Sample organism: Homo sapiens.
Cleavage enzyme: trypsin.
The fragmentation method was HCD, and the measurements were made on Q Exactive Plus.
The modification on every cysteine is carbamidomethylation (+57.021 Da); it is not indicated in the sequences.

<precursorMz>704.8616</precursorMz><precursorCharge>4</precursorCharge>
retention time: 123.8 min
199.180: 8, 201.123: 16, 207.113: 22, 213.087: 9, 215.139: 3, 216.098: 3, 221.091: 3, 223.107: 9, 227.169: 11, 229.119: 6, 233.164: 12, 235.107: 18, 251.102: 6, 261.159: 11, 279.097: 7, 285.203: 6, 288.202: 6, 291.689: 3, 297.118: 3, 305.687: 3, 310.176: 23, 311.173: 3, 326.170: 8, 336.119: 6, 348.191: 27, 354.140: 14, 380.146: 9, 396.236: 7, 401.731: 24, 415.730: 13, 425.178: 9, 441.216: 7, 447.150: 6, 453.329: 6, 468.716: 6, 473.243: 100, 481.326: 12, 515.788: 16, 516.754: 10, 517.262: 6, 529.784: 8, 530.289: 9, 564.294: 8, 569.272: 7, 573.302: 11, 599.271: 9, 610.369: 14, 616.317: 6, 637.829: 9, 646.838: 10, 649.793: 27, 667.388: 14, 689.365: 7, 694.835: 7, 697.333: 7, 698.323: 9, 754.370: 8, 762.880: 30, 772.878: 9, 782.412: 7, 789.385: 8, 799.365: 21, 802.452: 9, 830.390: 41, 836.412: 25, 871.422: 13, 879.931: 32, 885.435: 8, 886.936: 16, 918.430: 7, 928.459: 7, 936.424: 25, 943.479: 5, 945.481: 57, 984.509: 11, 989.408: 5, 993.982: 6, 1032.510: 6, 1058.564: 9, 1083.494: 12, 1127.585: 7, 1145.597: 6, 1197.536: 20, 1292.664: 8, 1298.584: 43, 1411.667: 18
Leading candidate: RKPVEGYDISFLITNFHTEQMYK, probability 90%
Calculated mass: 2815.4003 Da
Error: +6.0 ppm
Bonds covered: 19 of 22
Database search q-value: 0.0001
Protein: Actin-related protein 2/3 complex subunit 4 (ARPC4, P59998)
Taxon: Homo sapiens
Peaks accounted for: IS internal 201.123, SF-CO internal 207.113, IT internal 215.139, TN internal 216.098, GY internal 221.091, VE internal 229.119, FL-CO internal 233.164, SF internal 235.107, YD-CO internal 251.102, FL internal 261.159, YD internal 279.097, b2 285.203, b5++ 305.687, y2 310.176, PVE internal 326.170, GYD internal 336.119, ISF internal 348.191, b7++ 415.730, y3 441.216, a4 453.329, y7++ 468.716, b8++ 473.243, b4 481.326, b9++ 529.784, b9++ isotope 530.289, b10-H2O++ 564.294, y4 569.272, b10++ 573.302, y9++ 599.271, b5 610.369, b11-H2O++ 637.829, b11++ 646.838, y10++ 649.793, b6 667.388, y11-H2O++ 697.333, y5 698.323, y12-NH3++ 754.370, y12++ 762.880, y6 799.365, y13++ 836.412, y14-NH3++ 871.422, y14++ 879.931, b8-NH3 928.459, y7 936.424, b8 945.481, y16++ 993.982, b9 1058.564, y8 1083.494, b10-H2O 1127.585, b10 1145.597, y9 1197.536, b11 1292.664, y10 1298.584, y11 1411.667